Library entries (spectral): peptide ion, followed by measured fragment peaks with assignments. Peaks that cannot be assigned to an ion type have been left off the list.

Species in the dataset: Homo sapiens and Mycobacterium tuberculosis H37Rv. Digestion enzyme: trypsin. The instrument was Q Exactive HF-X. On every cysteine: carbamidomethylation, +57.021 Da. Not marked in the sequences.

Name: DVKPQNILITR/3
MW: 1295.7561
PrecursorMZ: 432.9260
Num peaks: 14
158.09 10 y1-NH3
175.12 49 y1
187.11 58 a2
215.10 14 b2
259.14 9 y2-NH3
276.17 14 y2
340.16 8 int PQN
389.25 60 y3
468.26 9 int KPQN
502.33 100 y4
541.84 14 y9++
568.31 9 b5
665.32 13 b6-NH3
682.35 25 b6
How sure: firm, 99%

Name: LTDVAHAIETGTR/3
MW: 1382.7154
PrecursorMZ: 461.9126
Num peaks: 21
102.06 16 imm E
110.07 33 imm H
158.09 6 y1-NH3
175.12 30 y1
187.14 24 a2
197.13 10 b2-H2O
215.14 100 b2
280.14 4 int AHA
316.15 5 int TDV
423.20 6 int DVAH
434.24 14 y4
442.73 32 y8++
478.25 20 y9++
527.78 9 y10++
563.28 16 y5
585.30 14 y11++
635.82 22 y12++
676.36 28 y6
747.40 46 y7
884.46 23 y8
955.49 13 y9
How sure: firm, 99%

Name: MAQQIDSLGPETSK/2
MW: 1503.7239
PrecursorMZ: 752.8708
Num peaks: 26
101.07 52 imm Q
104.05 16 imm M
129.10 10 y1-H2O
147.11 9 y1
175.09 26 a2
200.10 18 int AQ
203.09 23 b2
234.15 11 y2
257.12 19 int QQ
284.12 6 int GPE
331.14 36 b3
335.19 15 y3
459.20 25 b4
561.29 32 y5
572.28 6 b5
618.31 72 y6
642.82 29 y12-H2O++
731.39 21 y7
818.43 51 y8
933.45 100 y9
1028.52 6 y10-H2O
1046.54 72 y10
1156.58 10 y11-H2O
1157.57 29 y11-NH3
1174.60 29 y11
1373.68 7 y13
How sure: firm, 99%

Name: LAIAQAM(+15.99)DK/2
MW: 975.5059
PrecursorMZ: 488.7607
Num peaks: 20
101.07 29 imm Q
129.10 76 y1-H2O
130.09 30 y1-NH3
147.11 58 y1
157.13 88 a2
185.13 100 b2
262.14 17 y2
313.19 12 int IAQ
409.17 16 y3
416.21 16 y4-CH4SO
480.21 46 y4
544.27 10 y5-CH4SO
591.24 15 y5-NH3
608.27 31 y5
615.31 42 y6-CH4SO
679.31 95 y6
728.39 36 y7-CH4SO
792.39 51 y7
799.43 17 y8-CH4SO
863.42 26 y8
How sure: firm, 99%